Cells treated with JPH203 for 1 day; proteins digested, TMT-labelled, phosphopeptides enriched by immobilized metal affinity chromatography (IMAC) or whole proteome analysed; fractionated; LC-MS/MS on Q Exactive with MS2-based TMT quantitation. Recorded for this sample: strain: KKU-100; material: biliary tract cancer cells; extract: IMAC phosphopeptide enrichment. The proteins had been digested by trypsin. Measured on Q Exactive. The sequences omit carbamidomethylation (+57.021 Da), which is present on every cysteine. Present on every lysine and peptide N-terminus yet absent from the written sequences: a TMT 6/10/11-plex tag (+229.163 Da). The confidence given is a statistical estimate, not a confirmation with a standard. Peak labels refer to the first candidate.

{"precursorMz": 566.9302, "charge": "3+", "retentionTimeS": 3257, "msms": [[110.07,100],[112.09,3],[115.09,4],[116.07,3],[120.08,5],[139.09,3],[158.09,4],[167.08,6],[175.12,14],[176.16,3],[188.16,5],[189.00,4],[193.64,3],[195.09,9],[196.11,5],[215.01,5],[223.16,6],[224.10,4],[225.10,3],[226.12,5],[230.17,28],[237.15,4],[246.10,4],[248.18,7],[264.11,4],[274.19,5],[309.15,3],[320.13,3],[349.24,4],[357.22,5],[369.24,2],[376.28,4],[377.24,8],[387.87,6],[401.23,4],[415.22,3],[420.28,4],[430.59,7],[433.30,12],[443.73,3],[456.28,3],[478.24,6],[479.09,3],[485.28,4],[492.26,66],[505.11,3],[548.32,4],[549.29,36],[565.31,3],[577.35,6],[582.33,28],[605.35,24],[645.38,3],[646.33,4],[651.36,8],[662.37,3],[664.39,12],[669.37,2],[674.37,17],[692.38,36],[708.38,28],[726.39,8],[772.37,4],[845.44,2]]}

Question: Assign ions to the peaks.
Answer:
imm. H 110.07
imm. R-NH3 112.09
imm. F 120.08
y1-NH3 158.09
y1 175.12
internal HG 195.09
internal SH 225.10
internal PQ 226.12
tag ion 230.17
y2 274.19
a1 349.24
y3-CH4SO 357.22
b1 377.24
b5^2+ 415.22
b6^2+ 443.73
b7-H3PO4^2+ 478.24
y4-CH4SO 485.28
b2 492.26
a3 577.35
y5-CH4SO 582.33
b3 605.35
y5 646.33
a4 664.39
b4-H2O 674.37
b4 692.38
y7-H3PO4 772.37

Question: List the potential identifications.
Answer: FDLSHGS(+79.97)PQM(+15.99)VR [0.90]

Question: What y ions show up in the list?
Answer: y1, y2 and y5.

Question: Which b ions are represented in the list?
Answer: b1, b2, b3, b4, b5 and b6.

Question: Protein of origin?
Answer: Kinase suppressor of Ras 1 (KSR1, Q8IVT5), residues 328 to 339.

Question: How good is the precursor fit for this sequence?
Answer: Compared with the calculated m/z (566.9339), the error amounts to -6.6 ppm.